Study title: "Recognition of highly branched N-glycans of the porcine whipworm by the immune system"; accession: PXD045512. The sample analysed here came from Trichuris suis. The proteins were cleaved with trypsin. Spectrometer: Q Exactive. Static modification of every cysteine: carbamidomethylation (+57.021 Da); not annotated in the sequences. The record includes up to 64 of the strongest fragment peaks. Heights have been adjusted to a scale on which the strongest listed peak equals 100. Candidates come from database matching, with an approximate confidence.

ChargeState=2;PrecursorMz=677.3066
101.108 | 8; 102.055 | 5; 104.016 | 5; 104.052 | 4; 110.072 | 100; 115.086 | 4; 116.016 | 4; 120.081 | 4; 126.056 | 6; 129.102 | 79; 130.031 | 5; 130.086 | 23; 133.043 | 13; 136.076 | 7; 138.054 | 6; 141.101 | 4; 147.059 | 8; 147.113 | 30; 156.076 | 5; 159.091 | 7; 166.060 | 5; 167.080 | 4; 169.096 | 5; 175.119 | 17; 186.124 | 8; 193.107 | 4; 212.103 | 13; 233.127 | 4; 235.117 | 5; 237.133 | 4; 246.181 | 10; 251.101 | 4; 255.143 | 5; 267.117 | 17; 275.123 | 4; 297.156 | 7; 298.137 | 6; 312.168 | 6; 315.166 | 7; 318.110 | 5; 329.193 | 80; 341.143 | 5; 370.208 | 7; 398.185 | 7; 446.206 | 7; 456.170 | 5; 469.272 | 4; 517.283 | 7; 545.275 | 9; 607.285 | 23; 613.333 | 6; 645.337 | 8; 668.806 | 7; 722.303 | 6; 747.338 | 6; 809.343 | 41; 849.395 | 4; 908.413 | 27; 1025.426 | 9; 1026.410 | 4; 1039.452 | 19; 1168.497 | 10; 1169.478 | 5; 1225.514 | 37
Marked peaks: 101.108 a1, 102.055 E immonium, 104.052 M immonium, 136.076 Y immonium, 169.096 b2-NH3, 175.119 y1, 186.124 b2, 255.143 y2-NH3, 297.156 b3-H2O, 298.137 b3-NH3, 312.168 y3-NH3, 315.166 b3, 318.110 int GEM, 329.193 y3, 446.206 b4, 517.283 a5, 545.275 b5, 607.285 y5, 747.338 b7, 809.343 y7, 908.413 y8, 1025.426 b9, 1039.452 y9, 1168.497 y10, 1225.514 y11
Best match: KGEMVSDYDGPR
Match confidence: very high
Calculated mass: 1352.6031 Da | Error: -3.3 ppm | Explained intensity: 45% | Bond coverage: 8 of 11 | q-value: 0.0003 | Protein match: Protein disulfide-isomerase (M513_04105, A0A085NG06) | Taxon: Trichuris suis | Precursor neutral mass: 1352.599 Da | Residues the ladder does not order: S6-D7, Y8-D9, G10-P11